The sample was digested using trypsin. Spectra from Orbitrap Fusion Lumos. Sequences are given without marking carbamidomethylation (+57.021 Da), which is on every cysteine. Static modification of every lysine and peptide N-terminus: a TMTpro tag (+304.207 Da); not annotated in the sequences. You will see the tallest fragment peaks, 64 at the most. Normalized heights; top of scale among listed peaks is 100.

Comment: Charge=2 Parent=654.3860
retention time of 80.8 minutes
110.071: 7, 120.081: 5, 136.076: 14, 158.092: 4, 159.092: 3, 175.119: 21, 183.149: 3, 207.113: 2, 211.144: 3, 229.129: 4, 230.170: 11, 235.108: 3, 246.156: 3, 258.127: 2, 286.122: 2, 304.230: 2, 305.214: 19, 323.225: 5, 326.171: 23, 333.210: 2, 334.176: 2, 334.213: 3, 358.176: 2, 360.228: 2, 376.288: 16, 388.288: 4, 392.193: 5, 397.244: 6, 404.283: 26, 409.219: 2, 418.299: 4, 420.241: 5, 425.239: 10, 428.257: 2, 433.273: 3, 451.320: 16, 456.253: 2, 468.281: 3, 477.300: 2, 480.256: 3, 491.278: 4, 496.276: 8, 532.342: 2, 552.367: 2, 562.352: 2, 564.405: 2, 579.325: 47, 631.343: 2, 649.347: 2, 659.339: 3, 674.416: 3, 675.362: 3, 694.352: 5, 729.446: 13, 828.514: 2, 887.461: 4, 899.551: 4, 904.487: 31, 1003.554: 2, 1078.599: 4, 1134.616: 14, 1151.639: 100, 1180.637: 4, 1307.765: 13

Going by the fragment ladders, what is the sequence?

The 2+ precursor at m/z 654.3860 corresponds to a neutral mass of 1306.757 Da.

The y ions, taken from the C-terminus, build up from water plus a proton (19.018):
y1 175.119: +156.101 = R
y2 246.156: +71.037 = A
y3 409.219: +163.063 = Y
y4 480.256: +71.037 = A
y5 579.325: +99.069 = V
y6 694.352: +115.027 = D
y8 904.487: +210.135 = possibly L/I + P (order not shown)
Gap between the last y ion and the whole peptide (MH+): 403.28 = V with the terminal +304.21

b ions: N-terminus first, starting mass one proton (1.007):
b1 404.283: +403.276 = V with the terminal +304.21
b 729.446: +325.163 = an unassigned stretch
b 828.514: +99.068 = V
b 899.551: +71.037 = A
Delta mass, final b ion to full peptide (MH+ minus water): 390.20 = an unassigned stretch

That gives V[gap 210.135]DVAYAR; these steps do not settle the rest.

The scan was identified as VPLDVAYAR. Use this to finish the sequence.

210.135 = PL (calculated 210.137)
Its calculated mass is 1306.757 Da, and the precursor gives 1306.757.

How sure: confident, 99%
What each peak is: 136.076 -> imm(Y); 158.092 -> y(1)-17; 175.119 -> y(1); 229.129 -> y(2)-17; 246.156 -> y(2); 305.214 -> cleaved tag; 326.171 -> internal PLD; 334.176 -> internal VAY; 376.288 -> a(1); 392.193 -> y(3)-17; 404.283 -> b(1); 409.219 -> y(3); 425.239 -> internal PLDV; 480.256 -> y(4); 496.276 -> internal PLDVA; 579.325 -> y(5); 659.339 -> internal PLDVAY; 694.352 -> y(6); 729.446 -> b(4); 828.514 -> b(5); 887.461 -> y(8)-17; 899.551 -> b(6); 904.487 -> y(8); 1307.765 -> prec